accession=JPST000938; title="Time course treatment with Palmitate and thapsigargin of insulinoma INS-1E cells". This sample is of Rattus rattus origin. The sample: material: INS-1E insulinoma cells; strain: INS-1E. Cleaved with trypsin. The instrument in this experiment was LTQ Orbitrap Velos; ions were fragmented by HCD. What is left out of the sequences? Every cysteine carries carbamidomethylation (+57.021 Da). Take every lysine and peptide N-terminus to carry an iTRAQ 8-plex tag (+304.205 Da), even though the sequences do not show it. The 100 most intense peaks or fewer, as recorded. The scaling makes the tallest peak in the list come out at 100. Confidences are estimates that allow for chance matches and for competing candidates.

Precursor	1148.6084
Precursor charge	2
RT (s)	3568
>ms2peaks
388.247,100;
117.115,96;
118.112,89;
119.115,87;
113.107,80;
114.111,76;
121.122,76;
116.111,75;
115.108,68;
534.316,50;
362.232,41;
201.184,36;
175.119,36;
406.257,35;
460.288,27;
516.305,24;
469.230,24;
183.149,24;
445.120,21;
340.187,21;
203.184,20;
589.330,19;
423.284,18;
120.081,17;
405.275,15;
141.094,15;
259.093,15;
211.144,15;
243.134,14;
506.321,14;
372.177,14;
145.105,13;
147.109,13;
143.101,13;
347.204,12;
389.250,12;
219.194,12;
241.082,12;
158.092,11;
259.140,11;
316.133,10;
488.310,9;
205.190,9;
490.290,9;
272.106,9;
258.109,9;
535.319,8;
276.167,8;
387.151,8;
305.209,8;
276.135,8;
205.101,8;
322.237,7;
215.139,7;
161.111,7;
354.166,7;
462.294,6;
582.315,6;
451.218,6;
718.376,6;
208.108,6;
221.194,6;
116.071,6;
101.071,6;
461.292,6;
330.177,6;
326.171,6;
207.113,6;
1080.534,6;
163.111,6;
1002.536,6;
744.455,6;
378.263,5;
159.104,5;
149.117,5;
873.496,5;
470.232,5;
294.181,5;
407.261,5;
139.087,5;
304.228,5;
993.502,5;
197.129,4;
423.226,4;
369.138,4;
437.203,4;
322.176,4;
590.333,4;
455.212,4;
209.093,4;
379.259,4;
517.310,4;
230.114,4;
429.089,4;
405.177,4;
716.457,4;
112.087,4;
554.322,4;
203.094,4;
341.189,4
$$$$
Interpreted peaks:
175.12 y(1)
276.17 y(2)
347.20 y(3)
460.29 y(4)
589.33 y(5)
718.38 y(6)
993.50 y(8)
1080.53 y(9)
406.26 b(1)
534.32 b(2)
744.46 b(4)
873.50 b(5)
1002.54 b(6)
158.09 y(1)-NH3
259.14 y(2)-NH3
330.18 y(3)-NH3
516.31 b(2)-H2O
378.26 a(1)
506.32 a(2)
716.46 a(4)
322.18 internal PLE-H2O
340.19 internal PLE
354.17 internal LEE-H2O
369.14 internal QEE-H2O
372.18 internal LEE
387.15 internal QEE
405.18 internal FQE
469.23 internal PLEE
582.32 internal PLEEL
101.07 imm(Q)
112.09 imm(R-NH3)
305.21 whole tag
113.11 tag reporter
114.11 tag reporter
115.11 tag reporter
116.11 tag reporter
117.12 tag reporter
118.11 tag reporter
119.12 tag reporter
121.12 tag reporter
341.19 internal PLE isotope
407.26 b(1) isotope
461.29 y(4) isotope
470.23 internal PLEE isotope
517.31 b(2)-H2O isotope
535.32 b(2) isotope
590.33 y(5) isotope
ID: TQPLEELTSFQEEIATR
Confidence in the match: 0.90
Not ruled out: n/a
Mods: only the fixed ones
Error: +5.3 ppm
Intensity explained: 63%
Bond coverage: 13 of 16
Observed mass: 2295.202 Da
Order not shown by the fragments: P3-L4, L7-T8, F10-Q11